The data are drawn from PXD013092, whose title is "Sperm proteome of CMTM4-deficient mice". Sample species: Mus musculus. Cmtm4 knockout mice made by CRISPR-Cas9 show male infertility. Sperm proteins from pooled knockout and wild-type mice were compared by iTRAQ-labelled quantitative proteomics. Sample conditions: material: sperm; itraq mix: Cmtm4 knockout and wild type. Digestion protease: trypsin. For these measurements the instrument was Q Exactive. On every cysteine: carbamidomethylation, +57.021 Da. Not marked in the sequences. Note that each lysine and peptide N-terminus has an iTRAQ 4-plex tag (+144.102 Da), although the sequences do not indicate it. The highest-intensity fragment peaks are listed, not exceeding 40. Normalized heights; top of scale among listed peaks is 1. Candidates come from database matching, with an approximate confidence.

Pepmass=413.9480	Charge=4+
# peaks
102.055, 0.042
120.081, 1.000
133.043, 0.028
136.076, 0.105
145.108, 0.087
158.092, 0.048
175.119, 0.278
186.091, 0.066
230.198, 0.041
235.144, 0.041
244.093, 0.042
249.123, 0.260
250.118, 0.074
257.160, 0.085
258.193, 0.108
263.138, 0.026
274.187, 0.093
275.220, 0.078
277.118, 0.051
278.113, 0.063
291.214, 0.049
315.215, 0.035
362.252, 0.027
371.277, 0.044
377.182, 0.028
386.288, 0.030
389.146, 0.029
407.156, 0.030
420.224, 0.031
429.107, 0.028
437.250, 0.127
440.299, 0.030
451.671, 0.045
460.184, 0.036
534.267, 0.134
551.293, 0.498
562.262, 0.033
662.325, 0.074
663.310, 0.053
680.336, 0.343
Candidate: LISSENFENYVR with a calcium ion in place of two protons (+37.947 Da) (unlocalised) (prob. 90%)
Marked peaks: immonium F = 120.081; y4 = 551.293; y1 = 175.119; y4-NH3 = 534.267; y3 = 437.250; b1 = 258.193; immonium Y = 136.076; y2 = 274.187; intact tag = 145.108; y2-NH3 = 257.160; int. NY-CO = 250.118; int. NY = 278.113; y1-NH3 = 158.092; b2 = 371.277; int. EN = 244.093; immonium E = 102.055; int. YV-CO = 235.144; a1 = 230.198; y3-NH3 = 420.224; b3-H2O = 440.299; int. NYV = 377.182; int. NFE[+37.9469] = 429.107; int. YV = 263.138